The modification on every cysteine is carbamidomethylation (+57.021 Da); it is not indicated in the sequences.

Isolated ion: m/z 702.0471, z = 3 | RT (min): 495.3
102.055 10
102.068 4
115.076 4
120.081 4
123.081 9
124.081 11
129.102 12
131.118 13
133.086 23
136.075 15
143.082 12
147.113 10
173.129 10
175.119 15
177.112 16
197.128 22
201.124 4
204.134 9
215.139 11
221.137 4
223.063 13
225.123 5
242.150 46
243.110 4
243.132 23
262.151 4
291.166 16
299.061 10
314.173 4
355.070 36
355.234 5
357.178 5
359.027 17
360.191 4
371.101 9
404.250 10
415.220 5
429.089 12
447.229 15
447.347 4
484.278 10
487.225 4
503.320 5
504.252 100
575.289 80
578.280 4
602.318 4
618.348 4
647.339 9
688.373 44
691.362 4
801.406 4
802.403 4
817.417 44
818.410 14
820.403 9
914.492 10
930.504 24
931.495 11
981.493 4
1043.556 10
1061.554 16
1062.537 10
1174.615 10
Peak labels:
* 175.119 = y1
* 262.151 = y2
* 447.229 = y4
* 504.252 = y5
* 575.289 = y6
* 688.373 = y7
* 817.417 = y8
* 930.504 = y9
* 143.082 = b2
* 242.150 = b3
* 355.234 = b4
* 484.278 = b5
* 647.339 = b6
* 1061.554 = b10
* 487.225 = y5-NH3
* 914.492 = b9-H2O
* 197.128 = int. LT-H2O
* 215.139 = int. LT
* 225.123 = int. LE-H2O
* 243.110 = int. AGN
* 243.132 = int. LE
* 314.173 = int. AEI
* 415.220 = int. LTAE
* 102.055 = Imm-E
* 136.075 = Imm-Y
What it could be:
1. AAVLEYLTAEILELAGNASR (prob. 99%)
Calculated mass: 2103.1212 Da
Precursor error: -0.8 ppm
Intensity explained: 60%
Cleavages seen: 14 of 19
Protein match: Histone H2A type 1-A (H2AC1, Q96QV6)

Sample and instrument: Origin (species): Homo sapiens. Recorded for this sample: material: ejaculated spermatozoa. For these spectra the fragmentation method was HCD.